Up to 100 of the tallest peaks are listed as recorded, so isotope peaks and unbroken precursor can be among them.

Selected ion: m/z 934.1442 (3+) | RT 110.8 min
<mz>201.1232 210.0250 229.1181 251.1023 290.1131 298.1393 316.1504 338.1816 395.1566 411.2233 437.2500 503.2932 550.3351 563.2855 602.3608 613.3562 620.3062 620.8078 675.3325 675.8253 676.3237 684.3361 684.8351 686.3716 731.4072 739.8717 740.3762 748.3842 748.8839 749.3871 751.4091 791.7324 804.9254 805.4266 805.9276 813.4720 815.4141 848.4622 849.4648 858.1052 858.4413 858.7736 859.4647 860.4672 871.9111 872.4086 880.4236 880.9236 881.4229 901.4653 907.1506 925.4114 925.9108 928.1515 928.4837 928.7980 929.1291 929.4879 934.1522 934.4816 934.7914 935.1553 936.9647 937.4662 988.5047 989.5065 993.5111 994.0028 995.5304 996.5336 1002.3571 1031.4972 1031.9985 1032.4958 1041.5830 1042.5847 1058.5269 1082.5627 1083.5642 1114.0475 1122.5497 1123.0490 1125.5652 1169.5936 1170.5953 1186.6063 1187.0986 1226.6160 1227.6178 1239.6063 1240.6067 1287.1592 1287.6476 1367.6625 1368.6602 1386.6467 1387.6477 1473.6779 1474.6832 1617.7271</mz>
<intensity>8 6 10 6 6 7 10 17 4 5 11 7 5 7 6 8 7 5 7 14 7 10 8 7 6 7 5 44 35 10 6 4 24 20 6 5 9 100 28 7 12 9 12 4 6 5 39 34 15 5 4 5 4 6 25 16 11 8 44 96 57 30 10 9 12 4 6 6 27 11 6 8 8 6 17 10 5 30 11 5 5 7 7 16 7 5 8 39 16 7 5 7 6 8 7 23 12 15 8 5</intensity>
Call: VESLKEELIC[Trioxidation]LKQNHEQEVNTLR
Posterior probability: 0.45
Next best: VESLKEELLC[Trioxidation]LKQNHEQEVNTLR 0.45
These differ only by I and L, which have the same mass.
Precursor neutral mass: 2799.411 Da
Assigned peaks under the best match: 201.1232 (a2) | 229.1181 (b2) | 298.1393 (b3-H2O) | 316.1504 (b3) | 411.2233 (b4-H2O) | 503.2932 (y4) | 563.2855 (y9²⁺) | 602.3608 (y5) | 620.3062 (y10²⁺) | 620.8078 (y10²⁺+i) | 675.3325 (y11-H2O²⁺) | 675.8253 (y11-NH3²⁺) | 676.3237 (y11-NH3²⁺+i) | 684.3361 (y11²⁺) | 684.8351 (y11²⁺+i) | 686.3716 (b6) | 731.4072 (y6) | 739.8717 (y12-NH3²⁺) | 740.3762 (y12-NH3²⁺+i) | 748.3842 (y12²⁺) | 748.8839 (y12²⁺+i) | 749.3871 (y12²⁺+2i) | 804.9254 (y13²⁺) | 805.4266 (y13²⁺+i) | 805.9276 (y13²⁺+2i) | 815.4141 (b7) | 858.1052 (y21³⁺) | 858.4413 (y21³⁺+i) | 858.7736 (y21³⁺+2i) | 859.4647 (y7) | 860.4672 (y7+i) | 871.9111 (y14-NH3²⁺) | 872.4086 (y14-NH3²⁺+i) | 880.4236 (y14²⁺) | 880.9236 (y14²⁺+i) | 881.4229 (y14²⁺+2i) | 936.9647 (y15²⁺) | 937.4662 (y15²⁺+i) | 988.5047 (y8) | 989.5065 (y8+i) | 993.5111 (y16²⁺) | 1041.5830 (b9) | 1042.5847 (b9+i) | 1122.5497 (y18²⁺) | 1123.0490 (y18²⁺+i) | 1125.5652 (y9) | 1186.6063 (y19²⁺) | 1187.0986 (y19²⁺+i) | 1239.6063 (y10) | 1240.6067 (y10+i) | 1367.6625 (y11) | 1368.6602 (y11+i)

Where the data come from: Species in the dataset: Homo sapiens and Mus musculus. For digestion, trypsin was used. Spectra from Q Exactive.